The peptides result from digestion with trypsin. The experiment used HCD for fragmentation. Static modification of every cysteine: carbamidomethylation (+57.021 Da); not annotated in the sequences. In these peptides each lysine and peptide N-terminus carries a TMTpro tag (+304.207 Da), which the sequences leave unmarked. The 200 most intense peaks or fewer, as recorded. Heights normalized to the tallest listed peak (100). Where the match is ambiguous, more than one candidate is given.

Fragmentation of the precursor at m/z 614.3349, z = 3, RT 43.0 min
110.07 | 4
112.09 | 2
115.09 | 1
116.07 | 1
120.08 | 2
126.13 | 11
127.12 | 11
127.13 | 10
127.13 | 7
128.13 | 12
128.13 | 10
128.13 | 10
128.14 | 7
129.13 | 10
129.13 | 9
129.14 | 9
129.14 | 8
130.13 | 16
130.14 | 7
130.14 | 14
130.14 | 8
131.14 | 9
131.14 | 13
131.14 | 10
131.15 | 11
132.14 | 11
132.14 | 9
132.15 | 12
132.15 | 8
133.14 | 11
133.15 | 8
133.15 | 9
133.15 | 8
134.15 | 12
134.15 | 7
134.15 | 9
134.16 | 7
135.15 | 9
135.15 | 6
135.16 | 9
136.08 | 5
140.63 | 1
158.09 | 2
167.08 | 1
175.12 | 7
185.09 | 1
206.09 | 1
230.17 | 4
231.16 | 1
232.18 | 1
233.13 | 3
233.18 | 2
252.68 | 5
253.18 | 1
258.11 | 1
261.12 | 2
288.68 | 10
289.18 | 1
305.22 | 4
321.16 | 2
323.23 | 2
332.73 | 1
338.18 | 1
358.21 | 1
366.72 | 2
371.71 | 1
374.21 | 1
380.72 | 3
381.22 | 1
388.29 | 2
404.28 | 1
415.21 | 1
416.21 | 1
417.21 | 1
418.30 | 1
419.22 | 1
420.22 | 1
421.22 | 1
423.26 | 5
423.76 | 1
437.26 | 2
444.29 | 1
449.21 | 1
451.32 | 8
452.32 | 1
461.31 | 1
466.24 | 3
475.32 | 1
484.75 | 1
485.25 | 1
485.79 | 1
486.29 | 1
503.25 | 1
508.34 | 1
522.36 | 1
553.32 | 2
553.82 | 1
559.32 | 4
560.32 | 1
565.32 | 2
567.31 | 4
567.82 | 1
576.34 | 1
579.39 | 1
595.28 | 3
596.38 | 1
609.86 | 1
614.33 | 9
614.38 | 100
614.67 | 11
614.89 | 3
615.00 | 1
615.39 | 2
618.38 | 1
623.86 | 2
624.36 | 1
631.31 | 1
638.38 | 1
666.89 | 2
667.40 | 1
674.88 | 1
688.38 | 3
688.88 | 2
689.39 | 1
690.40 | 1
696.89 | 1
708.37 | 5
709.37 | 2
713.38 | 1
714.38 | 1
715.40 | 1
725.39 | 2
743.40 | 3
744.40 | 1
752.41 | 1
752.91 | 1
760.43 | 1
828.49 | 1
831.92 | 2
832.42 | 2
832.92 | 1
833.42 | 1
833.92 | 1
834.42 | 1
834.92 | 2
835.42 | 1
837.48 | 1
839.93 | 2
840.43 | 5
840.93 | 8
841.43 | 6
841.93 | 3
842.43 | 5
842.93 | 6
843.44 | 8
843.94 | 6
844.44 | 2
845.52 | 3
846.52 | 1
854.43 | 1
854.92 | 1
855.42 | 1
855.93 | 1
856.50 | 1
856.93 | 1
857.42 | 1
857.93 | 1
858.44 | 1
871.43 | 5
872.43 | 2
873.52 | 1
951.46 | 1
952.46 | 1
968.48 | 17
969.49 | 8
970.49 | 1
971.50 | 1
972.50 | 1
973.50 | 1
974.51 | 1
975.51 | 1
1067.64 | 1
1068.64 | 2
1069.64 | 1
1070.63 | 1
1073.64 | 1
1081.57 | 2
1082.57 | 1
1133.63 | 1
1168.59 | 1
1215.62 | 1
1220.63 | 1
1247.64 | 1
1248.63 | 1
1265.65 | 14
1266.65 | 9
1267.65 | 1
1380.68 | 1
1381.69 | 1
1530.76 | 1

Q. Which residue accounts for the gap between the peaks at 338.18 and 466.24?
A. Gap of 128.06 observed, consistent with residue mass 128.06 for glutamine (Q).

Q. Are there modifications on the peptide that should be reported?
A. No, nothing to report.

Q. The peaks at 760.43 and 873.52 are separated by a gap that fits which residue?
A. gap=113.09; residue=leucine or isoleucine (L/I); residue mass=113.08

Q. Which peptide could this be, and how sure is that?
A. RDPSLPYLEQYR 99%

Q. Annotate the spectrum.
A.
968.48: y7
130.13: reporter ion
1265.65: y10
130.14: reporter ion
131.14: reporter ion
134.15: reporter ion
132.15: reporter ion
128.13: reporter ion
127.12: reporter ion
131.15: reporter ion
132.14: reporter ion
614.67: precursor^3+ isotope
126.13: reporter ion
133.14: reporter ion
131.14: reporter ion
288.68: b2^2+
127.13: reporter ion
128.13: reporter ion
129.13: reporter ion
128.13: reporter ion
133.15: reporter ion
131.14: reporter ion
614.33: precursor^3+
132.14: reporter ion
134.15: reporter ion
1266.65: y10 isotope
135.16: reporter ion
129.14: reporter ion
129.13: reporter ion
135.15: reporter ion
133.15: reporter ion
130.14: reporter ion
129.14: reporter ion
133.15: reporter ion
969.49: y7 isotope
132.15: reporter ion
127.13: reporter ion
175.12: y1
128.14: reporter ion
134.15: reporter ion
130.14: reporter ion
134.16: reporter ion
135.15: reporter ion
871.43: y6
708.37: y5
136.08: Imm-Y
559.32: b2-NH3
567.31: b7^2+
305.22: whole tag
466.24: y3
688.38: b9^2+
743.40: b4-NH3
233.13: int PY-CO
845.52: a5
380.72: b4^2+
595.28: y4
158.09: y1-NH3
261.12: int PY
623.86: b8^2+
872.43: y6 isotope
112.09: Imm-R-NH3
437.26: b5^2+
688.88: b9^2+ isotope
1081.57: y8
321.16: y2-NH3
709.37: y5 isotope
484.75: y7^2+
567.82: b7^2+ isotope
873.52: b5
231.16: b1^2+
485.79: b6^2+
951.46: y7-NH3
624.36: b8^2+ isotope
503.25: int PYLE
1380.68: y11
615.00: precursor^3+ 2nd isotope
289.18: b2^2+ isotope
760.43: b4
752.41: b10^2+
338.18: y2
576.34: b2
1267.65: y10 2nd isotope
374.21: int LPY
1168.59: y9
1082.57: y8 isotope
381.22: b4^2+ isotope
1381.69: y11 isotope
752.91: b10^2+ isotope
1133.63: b7
744.40: b4-NH3 isotope
1248.63: y10-NH3
970.49: y7 2nd isotope
185.09: int PS
846.52: a5 isotope
689.39: b9^2+ 2nd isotope
631.31: int PYLEQ
449.21: y3-NH3
485.25: y7^2+ isotope
258.11: int EQ
486.29: b6^2+ isotope
560.32: b2-NH3 isotope
1247.64: y10-H2O
952.46: y7-NH3 isotope
371.71: b4-H2O^2+
971.50: y7 3rd isotope
167.08: int PS-H2O

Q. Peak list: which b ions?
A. b1, b2, b4, b5, b6, b7, b8, b9 and b10.

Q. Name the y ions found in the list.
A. y1, y2, y3, y4, y5, y6, y7, y8, y9, y10 and y11.

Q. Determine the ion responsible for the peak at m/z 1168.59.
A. The ion at m/z 1168.59 is y9, corresponding to the last 9 residues (SLPYLEQYR), charge 1+.